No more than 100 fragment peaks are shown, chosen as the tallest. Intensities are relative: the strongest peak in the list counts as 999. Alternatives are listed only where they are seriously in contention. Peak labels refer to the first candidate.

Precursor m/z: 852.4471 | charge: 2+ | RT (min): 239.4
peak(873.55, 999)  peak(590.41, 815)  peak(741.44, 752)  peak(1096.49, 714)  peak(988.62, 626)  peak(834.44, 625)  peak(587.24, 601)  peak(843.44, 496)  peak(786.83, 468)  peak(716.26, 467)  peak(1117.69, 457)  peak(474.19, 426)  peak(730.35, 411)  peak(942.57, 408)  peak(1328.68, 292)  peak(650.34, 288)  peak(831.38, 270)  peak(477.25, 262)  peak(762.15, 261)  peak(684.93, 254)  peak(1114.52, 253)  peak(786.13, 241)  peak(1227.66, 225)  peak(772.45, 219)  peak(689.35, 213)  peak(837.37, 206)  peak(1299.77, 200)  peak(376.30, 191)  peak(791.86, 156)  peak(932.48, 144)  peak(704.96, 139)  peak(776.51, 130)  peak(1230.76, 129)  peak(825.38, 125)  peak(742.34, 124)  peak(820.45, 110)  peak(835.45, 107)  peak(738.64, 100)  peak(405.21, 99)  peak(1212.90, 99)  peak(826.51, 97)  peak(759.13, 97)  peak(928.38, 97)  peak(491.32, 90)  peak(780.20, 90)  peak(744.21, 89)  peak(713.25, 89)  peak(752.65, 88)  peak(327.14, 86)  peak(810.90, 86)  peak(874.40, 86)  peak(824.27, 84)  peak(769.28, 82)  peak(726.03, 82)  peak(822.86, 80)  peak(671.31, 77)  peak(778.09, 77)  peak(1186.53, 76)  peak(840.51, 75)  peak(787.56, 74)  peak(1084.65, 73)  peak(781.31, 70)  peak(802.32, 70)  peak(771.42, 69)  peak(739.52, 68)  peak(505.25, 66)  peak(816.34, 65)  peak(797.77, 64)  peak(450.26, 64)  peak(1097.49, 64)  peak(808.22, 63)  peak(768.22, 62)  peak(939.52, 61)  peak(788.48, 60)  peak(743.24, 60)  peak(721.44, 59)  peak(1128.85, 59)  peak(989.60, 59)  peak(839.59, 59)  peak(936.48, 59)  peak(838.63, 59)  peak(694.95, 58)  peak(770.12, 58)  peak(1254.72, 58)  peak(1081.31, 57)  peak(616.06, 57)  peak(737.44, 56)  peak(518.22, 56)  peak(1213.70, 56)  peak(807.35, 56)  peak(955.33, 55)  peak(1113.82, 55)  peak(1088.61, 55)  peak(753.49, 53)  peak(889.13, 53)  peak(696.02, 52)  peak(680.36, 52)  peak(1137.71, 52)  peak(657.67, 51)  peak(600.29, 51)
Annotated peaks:
- y3, 405.21
- y4, 518.22
- y6, 762.15
- y8, 932.48
- b5, 772.45
- b7, 942.57
- b9, 1186.53
- b10, 1299.77
- b6-H2O, 825.38
Likeliest peptide: [TMT6plex]-VC[Carbamidomethyl]SPVAVDELC[Carbamidomethyl]LL (0.75); else anything else (0.25)
Neutral mass: 1702.880 Da

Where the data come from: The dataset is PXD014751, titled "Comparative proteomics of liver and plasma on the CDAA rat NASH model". Sample from Rattus norvegicus. Conditions of this sample: strain: Han Wistar (RjHan:WI); time: 12 weeks on diet; diet: CDAA and CSAA animals mixed in one TMT plex. The proteins were cleaved with trypsin. The instrument in this experiment was Orbitrap Fusion Lumos; ions were fragmented by CID. Fragment tolerance: 0.5 m/z.